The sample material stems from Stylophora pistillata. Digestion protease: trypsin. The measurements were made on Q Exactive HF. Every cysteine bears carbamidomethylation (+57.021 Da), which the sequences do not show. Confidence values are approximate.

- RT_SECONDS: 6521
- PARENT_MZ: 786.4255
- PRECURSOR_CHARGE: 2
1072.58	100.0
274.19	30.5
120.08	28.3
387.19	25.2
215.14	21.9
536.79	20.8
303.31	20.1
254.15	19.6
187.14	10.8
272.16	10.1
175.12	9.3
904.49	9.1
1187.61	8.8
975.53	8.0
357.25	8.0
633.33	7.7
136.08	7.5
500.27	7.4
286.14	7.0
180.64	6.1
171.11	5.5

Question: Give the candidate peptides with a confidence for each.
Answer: ITGLDPAGPLFTN[Deamidated]VR
Confidence: almost certain

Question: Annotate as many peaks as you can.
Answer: 175.12 y1 | 274.19 y2 | 904.49 y8 | 975.53 y9 | 1072.58 y10 | 536.79 y10++ | 1187.61 y11 | 215.14 b2 | 272.16 b3 | 500.27 b5 | 254.15 b3-H2O | 187.14 a2 | 171.11 int. GL | 286.14 int. GLD | 387.19 int. TGLD | 120.08 imm(F)

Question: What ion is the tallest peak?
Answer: Peak m/z 1072.58 -> y10: the last 10 residues (PAGPLFTNVR), charge 1+.

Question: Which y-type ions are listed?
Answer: y1, y2, y8, y9, y10 and y11.

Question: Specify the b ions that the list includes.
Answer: b2, b3 and b5.

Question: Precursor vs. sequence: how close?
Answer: Compared with the calculated m/z (786.4250), the error amounts to +0.6 ppm.